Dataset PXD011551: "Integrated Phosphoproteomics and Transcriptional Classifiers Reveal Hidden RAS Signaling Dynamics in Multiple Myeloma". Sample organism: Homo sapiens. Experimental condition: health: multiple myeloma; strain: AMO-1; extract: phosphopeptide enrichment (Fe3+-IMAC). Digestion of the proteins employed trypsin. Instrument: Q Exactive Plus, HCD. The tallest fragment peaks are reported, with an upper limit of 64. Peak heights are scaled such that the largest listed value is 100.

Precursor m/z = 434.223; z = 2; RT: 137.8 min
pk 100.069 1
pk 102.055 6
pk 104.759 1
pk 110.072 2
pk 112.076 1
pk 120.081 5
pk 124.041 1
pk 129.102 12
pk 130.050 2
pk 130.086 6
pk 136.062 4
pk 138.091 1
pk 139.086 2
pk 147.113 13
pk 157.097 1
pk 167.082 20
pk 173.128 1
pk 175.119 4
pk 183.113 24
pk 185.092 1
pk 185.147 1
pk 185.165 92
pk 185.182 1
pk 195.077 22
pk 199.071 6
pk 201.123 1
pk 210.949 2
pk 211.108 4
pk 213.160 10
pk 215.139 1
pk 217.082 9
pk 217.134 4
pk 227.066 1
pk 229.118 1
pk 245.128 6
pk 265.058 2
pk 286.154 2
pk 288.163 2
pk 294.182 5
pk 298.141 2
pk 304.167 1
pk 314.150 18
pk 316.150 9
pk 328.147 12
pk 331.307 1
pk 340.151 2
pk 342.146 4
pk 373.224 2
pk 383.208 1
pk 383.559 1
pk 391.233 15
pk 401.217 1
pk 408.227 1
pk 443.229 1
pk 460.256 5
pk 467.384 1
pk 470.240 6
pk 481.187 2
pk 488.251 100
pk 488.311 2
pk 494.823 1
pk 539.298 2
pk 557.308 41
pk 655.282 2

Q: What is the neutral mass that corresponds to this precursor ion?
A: That works out to 866.431 Da: (m/z − 1.00728) × 2.

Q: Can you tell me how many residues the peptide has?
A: 7 amino acid residues.

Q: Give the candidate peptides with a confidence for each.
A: VIPS(+79.97)PFK - 99%

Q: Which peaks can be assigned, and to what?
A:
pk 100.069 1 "unknown"
pk 102.055 6 "unknown"
pk 104.759 1 "unknown"
pk 110.072 2 "unknown"
pk 112.076 1 "unknown"
pk 120.081 5 "imm(F)"
pk 124.041 1 "unknown"
pk 129.102 12 "y1-H2O"
pk 130.050 2 "unknown"
pk 130.086 6 "y1-NH3"
pk 136.062 4 "unknown"
pk 138.091 1 "unknown"
pk 139.086 2 "unknown"
pk 147.113 13 "y1"
pk 157.097 1 "unknown"
pk 167.082 20 "unknown"
pk 173.128 1 "unknown"
pk 175.119 4 "unknown"
pk 183.113 24 "unknown"
pk 185.092 1 "unknown"
pk 185.147 1 "unknown"
pk 185.165 92 "a2"
pk 185.182 1 "unknown"
pk 195.077 22 "unknown"
pk 199.071 6 "unknown"
pk 201.123 1 "unknown"
pk 210.949 2 "unknown"
pk 211.108 4 "unknown"
pk 213.160 10 "b2"
pk 215.139 1 "unknown"
pk 217.082 9 "unknown"
pk 217.134 4 "unknown"
pk 227.066 1 "unknown"
pk 229.118 1 "unknown"
pk 245.128 6 "unknown"
pk 265.058 2 "unknown"
pk 286.154 2 "unknown"
pk 288.163 2 "unknown"
pk 294.182 5 "y2"
pk 298.141 2 "unknown"
pk 304.167 1 "unknown"
pk 314.150 18 "unknown"
pk 316.150 9 "unknown"
pk 328.147 12 "y5(2+)"
pk 331.307 1 "unknown"
pk 340.151 2 "unknown"
pk 342.146 4 "unknown"
pk 373.224 2 "y3-H2O"
pk 383.208 1 "unknown"
pk 383.559 1 "unknown"
pk 391.233 15 "y3"
pk 401.217 1 "unknown"
pk 408.227 1 "unknown"
pk 443.229 1 "unknown"
pk 460.256 5 "y4-H3PO4"
pk 467.384 1 "unknown"
pk 470.240 6 "unknown"
pk 481.187 2 "unknown"
pk 488.251 100 "unknown"
pk 488.311 2 "unknown"
pk 494.823 1 "unknown"
pk 539.298 2 "unknown"
pk 557.308 41 "y5-H3PO4"
pk 655.282 2 "y5"